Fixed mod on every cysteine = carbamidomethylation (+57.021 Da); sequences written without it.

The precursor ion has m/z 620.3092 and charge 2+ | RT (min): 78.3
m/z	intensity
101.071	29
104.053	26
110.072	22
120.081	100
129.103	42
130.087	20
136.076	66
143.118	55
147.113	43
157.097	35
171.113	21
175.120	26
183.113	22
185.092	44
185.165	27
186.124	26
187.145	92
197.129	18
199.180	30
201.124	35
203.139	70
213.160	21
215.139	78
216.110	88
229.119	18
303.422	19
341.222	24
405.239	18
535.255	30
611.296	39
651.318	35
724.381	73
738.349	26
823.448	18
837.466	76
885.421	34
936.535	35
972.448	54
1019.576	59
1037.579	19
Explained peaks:
- y(1), 147.113
- y(5), 651.318
- y(6), 738.349
- y(7), 885.421
- y(8), 972.448
- y(9)++, 535.255
- b(2), 171.113
- y(1)-H2O, 129.103
- y(1)-NH3, 130.087
- a(2), 143.118
- imm M, 104.053
- imm F, 120.081
Plausible peptides:
1) GLPSFSPEMFK | 99%
Mods: none
Calculated mass: 1238.6005 Da
Mass error: +2.7 ppm
Observed mass: 1238.604 Da
Order taken from the database: G1-L2, P7-F10

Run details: The protein sample was treated with trypsin for digestion. Fragmentation | HCD.